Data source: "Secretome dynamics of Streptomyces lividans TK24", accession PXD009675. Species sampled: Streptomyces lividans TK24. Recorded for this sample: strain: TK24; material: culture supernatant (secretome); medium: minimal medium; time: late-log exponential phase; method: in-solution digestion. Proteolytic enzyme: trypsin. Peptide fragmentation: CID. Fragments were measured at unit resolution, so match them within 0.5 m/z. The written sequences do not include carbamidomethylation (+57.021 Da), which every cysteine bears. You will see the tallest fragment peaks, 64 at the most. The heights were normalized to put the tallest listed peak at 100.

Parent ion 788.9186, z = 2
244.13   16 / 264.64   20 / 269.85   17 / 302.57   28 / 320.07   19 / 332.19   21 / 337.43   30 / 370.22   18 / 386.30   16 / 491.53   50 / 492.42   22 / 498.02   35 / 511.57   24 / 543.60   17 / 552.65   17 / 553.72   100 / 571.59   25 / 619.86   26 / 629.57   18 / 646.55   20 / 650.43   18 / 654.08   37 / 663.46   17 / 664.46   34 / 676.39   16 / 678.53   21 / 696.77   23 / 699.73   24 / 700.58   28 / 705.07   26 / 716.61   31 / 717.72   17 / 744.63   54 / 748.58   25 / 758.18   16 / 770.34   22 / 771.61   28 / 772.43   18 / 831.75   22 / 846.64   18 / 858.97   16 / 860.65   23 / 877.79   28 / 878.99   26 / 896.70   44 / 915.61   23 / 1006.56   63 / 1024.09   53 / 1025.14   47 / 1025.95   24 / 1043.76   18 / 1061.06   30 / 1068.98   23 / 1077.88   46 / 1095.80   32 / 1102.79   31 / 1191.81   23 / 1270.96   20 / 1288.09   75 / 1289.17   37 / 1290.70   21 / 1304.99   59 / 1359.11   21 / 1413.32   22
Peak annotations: 491.53 y4, 663.46 y6 +TA, 877.79 y8 +TL, 1006.56 y9 +E, 1077.88 y10 +A, 1288.09 y12 +PL, 1359.11 y13 +A, 571.59 b6, 700.58 b7 +E, 646.55 y6-NH3, 860.65 y8-NH3, 1270.96 y12-NH3, 553.72 b6-H2O, 896.70 b9-H2O, 543.60 a6, 492.42 y4 isotope, 1289.17 y12 isotope
Peptide matches:
1) AFAPLAETLTASEQK - strong, 95%
Mods: none
Monoisotopic mass: 1575.8144 Da
Precursor error: +5.2 ppm
Explained intensity: 35%
Backbone bonds with an ion: 7 of 14
Measured neutral mass: 1575.823 Da